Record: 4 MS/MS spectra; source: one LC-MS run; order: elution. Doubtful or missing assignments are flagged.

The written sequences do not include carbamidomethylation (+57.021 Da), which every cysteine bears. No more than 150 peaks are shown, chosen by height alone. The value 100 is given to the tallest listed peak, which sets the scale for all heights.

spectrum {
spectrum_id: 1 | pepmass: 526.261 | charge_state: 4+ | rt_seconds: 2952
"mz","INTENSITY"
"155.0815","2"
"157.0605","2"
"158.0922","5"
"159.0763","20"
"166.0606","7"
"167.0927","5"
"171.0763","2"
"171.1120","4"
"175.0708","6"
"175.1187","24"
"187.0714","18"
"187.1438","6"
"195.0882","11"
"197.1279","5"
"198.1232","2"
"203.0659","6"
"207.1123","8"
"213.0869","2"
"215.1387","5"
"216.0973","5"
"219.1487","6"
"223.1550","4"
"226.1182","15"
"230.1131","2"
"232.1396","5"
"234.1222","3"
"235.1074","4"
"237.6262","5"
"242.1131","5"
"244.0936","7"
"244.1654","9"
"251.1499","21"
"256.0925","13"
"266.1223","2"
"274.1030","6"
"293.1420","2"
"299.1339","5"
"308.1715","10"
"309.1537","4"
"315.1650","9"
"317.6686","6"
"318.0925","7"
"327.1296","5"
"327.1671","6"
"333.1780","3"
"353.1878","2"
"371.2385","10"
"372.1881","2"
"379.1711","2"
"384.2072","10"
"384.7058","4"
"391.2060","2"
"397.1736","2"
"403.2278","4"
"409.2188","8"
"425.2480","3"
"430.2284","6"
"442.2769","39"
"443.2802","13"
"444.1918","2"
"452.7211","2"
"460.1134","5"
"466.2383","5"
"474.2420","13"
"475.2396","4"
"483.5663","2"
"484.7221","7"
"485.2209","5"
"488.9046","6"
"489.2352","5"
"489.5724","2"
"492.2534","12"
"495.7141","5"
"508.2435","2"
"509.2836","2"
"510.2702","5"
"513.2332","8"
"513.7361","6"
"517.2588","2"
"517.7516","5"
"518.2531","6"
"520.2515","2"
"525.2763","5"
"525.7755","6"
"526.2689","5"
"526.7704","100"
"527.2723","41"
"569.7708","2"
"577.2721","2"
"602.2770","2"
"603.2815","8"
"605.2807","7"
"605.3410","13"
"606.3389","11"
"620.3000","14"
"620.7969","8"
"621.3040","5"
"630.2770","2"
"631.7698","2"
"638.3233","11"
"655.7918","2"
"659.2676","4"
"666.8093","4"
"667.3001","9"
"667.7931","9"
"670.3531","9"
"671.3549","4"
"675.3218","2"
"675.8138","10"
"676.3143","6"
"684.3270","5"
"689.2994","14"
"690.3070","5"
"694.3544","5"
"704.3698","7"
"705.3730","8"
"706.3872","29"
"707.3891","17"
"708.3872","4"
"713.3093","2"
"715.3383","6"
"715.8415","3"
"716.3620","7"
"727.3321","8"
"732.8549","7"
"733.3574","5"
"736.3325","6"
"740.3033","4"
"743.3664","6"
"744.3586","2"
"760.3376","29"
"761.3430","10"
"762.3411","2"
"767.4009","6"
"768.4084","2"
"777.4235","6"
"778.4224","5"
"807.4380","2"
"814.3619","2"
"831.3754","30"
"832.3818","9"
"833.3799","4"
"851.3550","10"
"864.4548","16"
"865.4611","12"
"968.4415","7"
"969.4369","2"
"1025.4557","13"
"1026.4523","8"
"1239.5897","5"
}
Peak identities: no ion series assigned
Peptide: no confident match

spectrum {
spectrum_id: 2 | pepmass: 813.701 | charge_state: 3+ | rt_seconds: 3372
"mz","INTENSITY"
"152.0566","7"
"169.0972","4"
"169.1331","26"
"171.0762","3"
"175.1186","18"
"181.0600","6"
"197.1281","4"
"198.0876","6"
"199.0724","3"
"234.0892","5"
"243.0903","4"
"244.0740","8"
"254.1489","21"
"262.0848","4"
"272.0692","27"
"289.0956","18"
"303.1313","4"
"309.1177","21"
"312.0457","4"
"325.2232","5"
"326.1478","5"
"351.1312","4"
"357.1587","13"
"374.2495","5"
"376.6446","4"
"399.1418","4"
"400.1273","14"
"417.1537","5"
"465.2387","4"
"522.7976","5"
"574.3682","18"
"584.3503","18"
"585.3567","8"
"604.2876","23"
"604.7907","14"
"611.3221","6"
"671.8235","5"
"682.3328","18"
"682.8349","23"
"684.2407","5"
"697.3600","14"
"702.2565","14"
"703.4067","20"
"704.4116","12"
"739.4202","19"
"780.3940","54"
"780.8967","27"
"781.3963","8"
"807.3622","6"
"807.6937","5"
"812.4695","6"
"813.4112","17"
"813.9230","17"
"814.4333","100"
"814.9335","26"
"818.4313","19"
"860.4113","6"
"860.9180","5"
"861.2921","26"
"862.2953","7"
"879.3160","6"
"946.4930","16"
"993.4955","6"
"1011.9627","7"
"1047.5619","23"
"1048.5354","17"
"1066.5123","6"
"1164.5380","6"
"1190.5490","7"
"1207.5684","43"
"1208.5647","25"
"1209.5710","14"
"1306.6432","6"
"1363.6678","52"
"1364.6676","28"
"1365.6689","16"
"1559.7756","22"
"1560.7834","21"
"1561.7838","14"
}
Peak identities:
* 169.1331 = internal PV-CO
* 197.1281 = internal PV
* 234.0892 = internal TC-CO
* 244.0740 = internal TC-H2O
* 254.1489 = internal PVG
* 262.0848 = internal TC
* 272.0692 = b_2-NH3
* 289.0956 = b_2
* 303.1313 = internal SNT
* 357.1587 = internal CPV
* 374.2495 = y_3
* 399.1418 = b_3-H2O
* 400.1273 = b_3-NH3
* 417.1537 = b_3
* 465.2387 = y_8-NH3 2+
* 574.3682 = y_5
* 604.2876 = y_10 2+
* 604.7907 = y_10 2+ isotope
* 682.3328 = y_12 2+
* 682.8349 = y_12 2+ isotope
* 702.2565 = b_6-NH3
* 703.4067 = y_6
* 704.4116 = y_6 isotope
* 780.3940 = y_14 2+
* 780.8967 = y_14 2+ isotope
* 781.3963 = y_14 2+ 2nd isotope
* 807.3622 = prec-H2O 3+
* 807.6937 = prec-H2O 3+ isotope
* 818.4313 = y_7
* 860.4113 = y_15 2+
* 860.9180 = y_15 2+ isotope
* 861.2921 = b_7-H2O
* 862.2953 = b_7-H2O isotope
* 879.3160 = b_7
* 946.4930 = y_8
* 1190.5490 = y_10-NH3
* 1207.5684 = y_10
* 1208.5647 = y_10 isotope
* 1209.5710 = y_10 2nd isotope
* 1306.6432 = y_11
* 1363.6678 = y_12
* 1364.6676 = y_12 isotope
* 1365.6689 = y_12 2nd isotope
* 1559.7756 = y_14
* 1560.7834 = y_14 isotope
* 1561.7838 = y_14 2nd isotope
Peptide: QCQSNTCPVGVCTQDESLRAK as its M+1 isotope
Confidence: good, 95%
Alternatives: QCQSN(+0.98)TCPVGVCTQDESLRAK (speculative, 5%)
Protein match: Glutamate synthase [NADPH] large chain (gltB, Q5LLZ6)

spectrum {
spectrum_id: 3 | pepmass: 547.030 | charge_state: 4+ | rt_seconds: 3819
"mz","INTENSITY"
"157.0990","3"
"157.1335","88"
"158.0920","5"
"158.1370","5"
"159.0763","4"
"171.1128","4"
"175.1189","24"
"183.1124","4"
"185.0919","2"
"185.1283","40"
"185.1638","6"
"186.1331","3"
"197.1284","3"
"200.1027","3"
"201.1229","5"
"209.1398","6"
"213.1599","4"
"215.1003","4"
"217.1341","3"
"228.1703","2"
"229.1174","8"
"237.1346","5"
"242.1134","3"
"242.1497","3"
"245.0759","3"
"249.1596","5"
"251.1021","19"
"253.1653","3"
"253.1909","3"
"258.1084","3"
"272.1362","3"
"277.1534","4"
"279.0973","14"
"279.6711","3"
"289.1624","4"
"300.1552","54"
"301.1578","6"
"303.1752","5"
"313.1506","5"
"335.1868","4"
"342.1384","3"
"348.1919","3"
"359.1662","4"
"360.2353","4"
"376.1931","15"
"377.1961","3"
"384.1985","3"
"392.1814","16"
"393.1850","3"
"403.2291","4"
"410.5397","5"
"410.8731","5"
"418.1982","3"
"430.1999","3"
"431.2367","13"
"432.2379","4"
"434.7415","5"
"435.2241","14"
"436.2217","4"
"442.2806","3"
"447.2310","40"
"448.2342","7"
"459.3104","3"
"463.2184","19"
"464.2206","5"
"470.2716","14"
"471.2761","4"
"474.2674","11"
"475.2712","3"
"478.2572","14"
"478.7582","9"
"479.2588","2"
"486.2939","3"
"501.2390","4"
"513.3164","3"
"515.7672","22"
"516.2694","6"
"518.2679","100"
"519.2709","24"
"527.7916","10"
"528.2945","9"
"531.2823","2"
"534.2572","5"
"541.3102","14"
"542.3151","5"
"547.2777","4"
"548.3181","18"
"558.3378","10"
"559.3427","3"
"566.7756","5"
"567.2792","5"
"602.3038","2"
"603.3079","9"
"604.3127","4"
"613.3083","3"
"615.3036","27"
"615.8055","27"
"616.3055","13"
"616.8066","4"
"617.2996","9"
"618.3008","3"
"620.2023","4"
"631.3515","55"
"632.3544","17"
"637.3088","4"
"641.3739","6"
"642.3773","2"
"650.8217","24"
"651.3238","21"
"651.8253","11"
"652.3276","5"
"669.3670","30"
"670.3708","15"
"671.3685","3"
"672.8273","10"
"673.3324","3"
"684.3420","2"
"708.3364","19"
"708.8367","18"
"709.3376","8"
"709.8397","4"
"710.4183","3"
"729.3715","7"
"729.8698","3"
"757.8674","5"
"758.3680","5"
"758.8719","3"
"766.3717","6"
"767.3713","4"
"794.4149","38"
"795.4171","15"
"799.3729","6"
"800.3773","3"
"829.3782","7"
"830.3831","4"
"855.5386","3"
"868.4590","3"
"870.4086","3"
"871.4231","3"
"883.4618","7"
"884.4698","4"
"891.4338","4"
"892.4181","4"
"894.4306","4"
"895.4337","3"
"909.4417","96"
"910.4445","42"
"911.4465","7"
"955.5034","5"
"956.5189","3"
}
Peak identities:
* 158.0920 = y_1-NH3
* 175.1189 = y_1
* 253.1653 = b_2-NH3
* 303.1752 = y_3
* 335.1868 = b_6 2+
* 410.5397 = y_11 3+
* 410.8731 = y_11 3+ isotope
* 431.2367 = y_4
* 432.2379 = y_4 isotope
* 470.2716 = b_4
* 471.2761 = b_4 isotope
* 513.3164 = a_5
* 541.3102 = b_5
* 542.3151 = b_5 isotope
* 566.7756 = y_10 2+
* 567.2792 = y_10 2+ isotope
* 615.3036 = y_11 2+
* 615.8055 = y_11 2+ isotope
* 616.3055 = y_11 2+ 2nd isotope
* 616.8066 = y_11 2+ 3rd isotope
* 617.2996 = y_6
* 618.3008 = y_6 isotope
* 641.3739 = a_6
* 642.3773 = a_6 isotope
* 650.8217 = y_12 2+
* 651.3238 = y_12 2+ isotope
* 651.8253 = y_12 2+ 2nd isotope
* 652.3276 = y_12 2+ 3rd isotope
* 669.3670 = b_6
* 670.3708 = b_6 isotope
* 671.3685 = b_6 2nd isotope
* 708.3364 = y_13 2+
* 708.8367 = y_13 2+ isotope
* 709.3376 = y_13 2+ 2nd isotope
* 709.8397 = y_13 2+ 3rd isotope
* 757.8674 = y_14 2+
* 758.3680 = y_14 2+ isotope
* 758.8719 = y_14 2+ 2nd isotope
* 829.3782 = y_8
* 830.3831 = y_8 isotope
* 883.4618 = b_8
* 884.4698 = b_8 isotope
Peptide: LRAEAQVDAPFRPDADQAGR as its M+2 isotope
Confidence: firm, 99%
Alternatives: nothing close
Protein match: Aminopeptidase N (pepN, Q5LPK7)

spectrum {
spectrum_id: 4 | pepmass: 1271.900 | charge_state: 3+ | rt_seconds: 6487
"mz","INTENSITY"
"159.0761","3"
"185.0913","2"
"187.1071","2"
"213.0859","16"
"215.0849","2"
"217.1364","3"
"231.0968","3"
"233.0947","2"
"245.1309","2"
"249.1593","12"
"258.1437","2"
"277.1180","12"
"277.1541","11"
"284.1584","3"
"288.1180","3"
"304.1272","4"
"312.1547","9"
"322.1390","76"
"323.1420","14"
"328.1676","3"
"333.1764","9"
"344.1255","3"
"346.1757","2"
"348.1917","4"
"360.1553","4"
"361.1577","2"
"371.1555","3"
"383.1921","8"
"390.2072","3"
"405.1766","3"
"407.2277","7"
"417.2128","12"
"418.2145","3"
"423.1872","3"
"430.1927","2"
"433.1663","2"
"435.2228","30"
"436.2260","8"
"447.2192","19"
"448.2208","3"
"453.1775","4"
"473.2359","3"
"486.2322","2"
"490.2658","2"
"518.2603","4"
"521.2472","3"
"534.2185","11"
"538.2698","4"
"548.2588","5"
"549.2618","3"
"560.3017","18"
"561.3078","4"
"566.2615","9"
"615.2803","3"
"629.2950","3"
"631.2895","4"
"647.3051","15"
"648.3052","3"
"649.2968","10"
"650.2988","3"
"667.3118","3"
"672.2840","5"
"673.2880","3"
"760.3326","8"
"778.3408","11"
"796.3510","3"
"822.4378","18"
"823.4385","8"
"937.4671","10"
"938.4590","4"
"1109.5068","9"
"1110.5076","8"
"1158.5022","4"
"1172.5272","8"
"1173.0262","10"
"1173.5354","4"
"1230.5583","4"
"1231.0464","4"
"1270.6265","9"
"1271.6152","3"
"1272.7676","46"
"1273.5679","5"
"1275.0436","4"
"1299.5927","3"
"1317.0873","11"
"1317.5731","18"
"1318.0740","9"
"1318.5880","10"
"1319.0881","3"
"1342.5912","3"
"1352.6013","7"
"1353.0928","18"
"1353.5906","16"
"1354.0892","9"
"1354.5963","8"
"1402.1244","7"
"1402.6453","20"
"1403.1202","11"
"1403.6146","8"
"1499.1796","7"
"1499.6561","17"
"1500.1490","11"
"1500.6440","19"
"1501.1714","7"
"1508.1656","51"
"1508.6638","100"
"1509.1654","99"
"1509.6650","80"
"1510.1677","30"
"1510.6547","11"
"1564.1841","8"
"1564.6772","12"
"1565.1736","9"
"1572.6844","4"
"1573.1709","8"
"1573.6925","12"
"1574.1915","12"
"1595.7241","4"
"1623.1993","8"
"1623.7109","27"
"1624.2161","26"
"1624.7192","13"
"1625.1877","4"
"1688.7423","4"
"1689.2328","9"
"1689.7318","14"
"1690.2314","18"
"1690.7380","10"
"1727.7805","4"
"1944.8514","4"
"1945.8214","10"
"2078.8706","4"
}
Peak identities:
* 159.0761 = b_2
* 185.0913 = internal PD-CO
* 213.0859 = internal PD
* 215.0849 = internal MT-H2O
* 217.1364 = internal LM-CO
* 231.0968 = internal TE
* 233.0947 = internal MT
* 245.1309 = internal LM
* 249.1593 = internal YL-CO
* 258.1437 = y_2-H2O
* 277.1541 = internal YL
* 288.1180 = internal DAT
* 304.1272 = b_3-H2O
* 312.1547 = internal PDV
* 322.1390 = b_3
* 323.1420 = b_3 isotope
* 333.1764 = y_3
* 348.1917 = internal AYL
* 383.1921 = internal PDVA
* 407.2277 = a_4
* 417.2128 = b_4-H2O
* 418.2145 = b_4-H2O isotope
* 430.1927 = y_4-NH3
* 435.2228 = b_4
* 436.2260 = b_4 isotope
* 447.2192 = y_4
* 448.2208 = y_4 isotope
* 490.2658 = internal YVLN
* 538.2698 = a_5
* 548.2588 = b_5-H2O
* 549.2618 = b_5-H2O isotope
* 560.3017 = y_5
* 561.3078 = y_5 isotope
* 566.2615 = b_5
* 649.2968 = b_6-H2O
* 650.2988 = b_6-H2O isotope
* 667.3118 = b_6
* 778.3408 = b_7-H2O
* 796.3510 = b_7
* 822.4378 = y_7
* 823.4385 = y_7 isotope
* 937.4671 = y_8
* 1109.5068 = y_10
* 1110.5076 = y_10 isotope
* 1172.5272 = y_21 2+
* 1173.0262 = y_21 2+ isotope
* 1173.5354 = y_21 2+ 2nd isotope
* 1273.5679 = y_23 2+
* 1317.0873 = y_24 2+
* 1342.5912 = b_25-H2O 2+
* 1352.6013 = b_13
* 1402.1244 = y_26 2+
* 1499.6561 = y_28-NH3 2+
* 1500.1490 = y_28-NH3 2+ isotope
* 1500.6440 = y_28-NH3 2+ 2nd isotope
* 1508.1656 = y_28 2+
* 1508.6638 = y_28 2+ isotope
* 1509.1654 = y_28 2+ 2nd isotope
* 1509.6650 = y_28 2+ 3rd isotope
* 1564.1841 = y_29-NH3 2+
* 1564.6772 = y_29-NH3 2+ isotope
* 1565.1736 = y_29-NH3 2+ 2nd isotope
* 1572.6844 = y_29 2+
* 1623.1993 = y_30 2+
* 1623.7109 = y_30 2+ isotope
* 1624.2161 = y_30 2+ 2nd isotope
* 1624.7192 = y_30 2+ 3rd isotope
* 1688.7423 = y_31 2+
* 1689.2328 = y_31 2+ isotope
* 1689.7318 = y_31 2+ 2nd isotope
* 1690.2314 = y_31 2+ 3rd isotope
* 1944.8514 = y_17
Peptide: SAYLMTEPDVASSDATNISMSCVRDGDDYVLNGEK as its M+3 isotope
Confidence: firm, 99%
Alternatives: nothing close
Protein match: Acyl-CoA dehydrogenase family protein (SPO0879, Q5LV23)

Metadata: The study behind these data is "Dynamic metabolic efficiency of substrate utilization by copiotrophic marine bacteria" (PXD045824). Organisms in this study: Alteromonas macleodii and Ruegeria pomeroyi DSS-3. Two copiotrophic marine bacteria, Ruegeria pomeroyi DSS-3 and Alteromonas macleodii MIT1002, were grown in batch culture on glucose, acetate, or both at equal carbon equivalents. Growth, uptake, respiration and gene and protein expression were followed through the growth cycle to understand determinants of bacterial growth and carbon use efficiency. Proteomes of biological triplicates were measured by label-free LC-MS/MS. Experimental condition: strain: DSS-3; material: cells; medium: acetate. Protein digestion was performed with trypsin. Instrument of acquisition: Orbitrap Fusion.